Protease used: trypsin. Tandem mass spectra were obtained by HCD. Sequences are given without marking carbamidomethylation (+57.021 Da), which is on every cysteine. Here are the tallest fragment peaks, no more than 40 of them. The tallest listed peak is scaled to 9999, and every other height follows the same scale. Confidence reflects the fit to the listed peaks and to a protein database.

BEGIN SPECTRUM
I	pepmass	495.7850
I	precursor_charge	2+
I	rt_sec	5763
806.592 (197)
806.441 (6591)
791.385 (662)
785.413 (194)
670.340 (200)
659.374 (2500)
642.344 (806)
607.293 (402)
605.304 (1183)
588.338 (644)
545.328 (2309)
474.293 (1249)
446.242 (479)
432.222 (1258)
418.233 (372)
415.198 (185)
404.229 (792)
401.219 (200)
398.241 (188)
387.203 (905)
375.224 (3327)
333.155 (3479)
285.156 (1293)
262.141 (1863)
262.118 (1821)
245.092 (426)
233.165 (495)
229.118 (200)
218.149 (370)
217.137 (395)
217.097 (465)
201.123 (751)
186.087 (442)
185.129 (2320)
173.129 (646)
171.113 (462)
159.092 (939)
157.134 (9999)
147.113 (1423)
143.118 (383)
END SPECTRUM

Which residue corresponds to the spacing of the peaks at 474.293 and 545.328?
That is a gap of 71.035, so it matches alanine (A) (residue mass 71.037).

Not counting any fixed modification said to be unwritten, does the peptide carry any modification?
None to report.

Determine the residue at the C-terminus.
Lysine, K.

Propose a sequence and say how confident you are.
{"AIFNAVLDK": "secure"}

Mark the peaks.
int. AV-CO (143.12); y1 (147.11); a2 (157.13); int. AV (171.11); b2 (185.13); int. NA (186.09); int. LD-CO (201.12); int. LD (229.12); int. FN (262.12); y2 (262.14); int. NAV (285.16); int. FNA (333.16); y3 (375.22); int. NAVL (398.24); int. FNAV (432.22); b4 (446.24); y4 (474.29); y5 (545.33); y6-NH3 (642.34); y6 (659.37); y7 (806.44)

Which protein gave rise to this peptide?
Uncharacterized protein (B9G79_07260, A0A1Z3N7F4, Bdellovibrio bacteriovorus), residues 106 to 114.